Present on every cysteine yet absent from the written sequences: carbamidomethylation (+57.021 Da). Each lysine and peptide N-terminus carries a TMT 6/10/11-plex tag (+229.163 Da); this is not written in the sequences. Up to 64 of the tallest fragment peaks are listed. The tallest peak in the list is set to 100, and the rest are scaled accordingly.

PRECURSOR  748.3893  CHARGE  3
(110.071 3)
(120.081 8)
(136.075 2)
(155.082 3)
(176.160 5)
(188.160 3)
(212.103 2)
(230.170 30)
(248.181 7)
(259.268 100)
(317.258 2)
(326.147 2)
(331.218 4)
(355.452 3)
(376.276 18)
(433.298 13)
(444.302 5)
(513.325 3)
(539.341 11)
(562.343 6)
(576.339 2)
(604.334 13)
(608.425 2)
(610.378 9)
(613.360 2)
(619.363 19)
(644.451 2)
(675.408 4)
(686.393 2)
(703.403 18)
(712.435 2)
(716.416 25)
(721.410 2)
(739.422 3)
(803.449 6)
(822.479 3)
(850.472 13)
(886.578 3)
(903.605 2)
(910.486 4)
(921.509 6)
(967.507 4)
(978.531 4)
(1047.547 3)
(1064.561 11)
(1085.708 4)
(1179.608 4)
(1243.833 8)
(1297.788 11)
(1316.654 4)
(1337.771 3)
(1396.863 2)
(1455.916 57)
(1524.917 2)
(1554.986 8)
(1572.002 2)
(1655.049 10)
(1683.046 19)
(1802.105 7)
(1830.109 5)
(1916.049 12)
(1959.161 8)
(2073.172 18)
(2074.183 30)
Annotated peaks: y1+ +K = 376.276 | y2+ +Y = 539.341 | y3+ +A = 610.378 | y4+ +E = 739.422 | y6+ +GN = 910.486 | y7+ +G = 967.507 | y8+ +P = 1064.561 | b1+ +T = 331.218 | b2+ +I = 444.302 | b3+ +C = 604.334 | b4+ +V = 703.403 | b5+ +F = 850.472 | b6+ +A = 921.509 | b7+ +G = 978.531 | b9+ +SN = 1179.608 | y4-H2O+ = 721.410 | b8-H2O+ = 1047.547 | b11-NH3+ = 1316.654 | a3+ = 576.339 | a4+ = 675.408 | a5+ = 822.479 | internal-PGG = 212.103 | internal-NPGG = 326.147 | F immonium = 120.081 | Y immonium = 136.075 | whole tag = 230.170
Proposed peptide: TICVFAGSNPGGNEAYK
Confidence in the match: very strong
Precursor mass error: +0.1 ppm
Bond coverage: 14 of 16
Source protein: LOG family protein YvdD (yvdD, O06986)
Residues: 3-19
Stretches of unproven order: S8-N9, G12-N13
Apparently also in the isolation window: GKLEKPDVQFEDISPGEGK/4 at m/z 748.18, with y2+ = 433.298 | y3+ = 562.343 | y4+ = 619.363 | b2+ = 644.451 | y5+ = 716.416 | y6+ = 803.449 | b4+ = 886.578 | b5+ = 1243.833 | b7+ = 1455.916 | b8+ = 1554.986 | b9+ = 1683.046 | b10+ = 1830.109 | b11+ = 1959.161 | b12+ = 2074.183

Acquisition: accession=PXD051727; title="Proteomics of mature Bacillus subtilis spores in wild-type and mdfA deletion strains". Source species: Bacillus subtilis PY79. Sample conditions: strain: PY79; material: mature spores; extract: high pH reversed-phase peptide fraction; fraction: 5. Digested with trypsin. Mass spectrometer: Orbitrap Fusion.